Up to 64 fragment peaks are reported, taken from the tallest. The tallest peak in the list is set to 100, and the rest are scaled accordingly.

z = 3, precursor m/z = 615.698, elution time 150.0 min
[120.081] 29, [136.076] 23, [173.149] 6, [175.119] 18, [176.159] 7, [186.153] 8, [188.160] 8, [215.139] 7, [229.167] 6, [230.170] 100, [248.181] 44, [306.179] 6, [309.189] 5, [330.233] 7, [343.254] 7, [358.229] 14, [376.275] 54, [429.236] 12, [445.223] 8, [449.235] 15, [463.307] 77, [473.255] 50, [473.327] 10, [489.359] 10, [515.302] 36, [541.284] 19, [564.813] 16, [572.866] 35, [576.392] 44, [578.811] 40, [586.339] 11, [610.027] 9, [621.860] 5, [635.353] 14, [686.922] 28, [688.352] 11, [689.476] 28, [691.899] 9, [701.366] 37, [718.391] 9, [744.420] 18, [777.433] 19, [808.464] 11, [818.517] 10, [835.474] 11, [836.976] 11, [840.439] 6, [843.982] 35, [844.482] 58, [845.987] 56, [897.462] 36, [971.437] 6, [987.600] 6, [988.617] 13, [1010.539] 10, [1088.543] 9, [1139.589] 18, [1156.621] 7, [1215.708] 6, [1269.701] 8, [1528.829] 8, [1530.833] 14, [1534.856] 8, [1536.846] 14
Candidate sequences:
1. [TMT6plex]-QDLDRGLELISK[TMT6plex] (confidence 0.99)
Chemical formula: C75[13C]8H143N19[15N]2O25
Calculated mass: 1844.0773 Da
Intensity explained: 54%
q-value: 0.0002
Neutral mass: 1844.072 Da
Order taken from the database: G6-L7
Ions assigned: cleaved tag (230.170), a1 (330.233), b1 (358.229), y1 (376.275), b5^2 (429.236), b6-NH3^2 (449.235), y2 (463.307), b2 (473.255), y8^2 (572.866), y3 (576.392), b8^2 (578.811), b3 (586.339), prec-NH3^3 (610.027), y9-NH3^2 (621.860), b9^2 (635.353), y10^2 (686.922), y4 (689.476), b10^2 (691.899), b4 (701.366), y5 (818.517), b5-NH3 (840.439), b6-NH3 (897.462), y7 (988.617), b7-NH3 (1010.539), b8-NH3 (1139.589), b8 (1156.621), b9 (1269.701)

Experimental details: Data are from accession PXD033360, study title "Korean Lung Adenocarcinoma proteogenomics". Taxonomy: Homo sapiens. Sample details: material: lung tissue; clinical group: never-smoker lung adenocarcinoma without EGFR or ALK alteration; extract: tryptic peptides, high-pH reversed-phase fraction, global proteome; fraction: 19. The proteins were cleaved with trypsin. Measured on Q Exactive (HCD).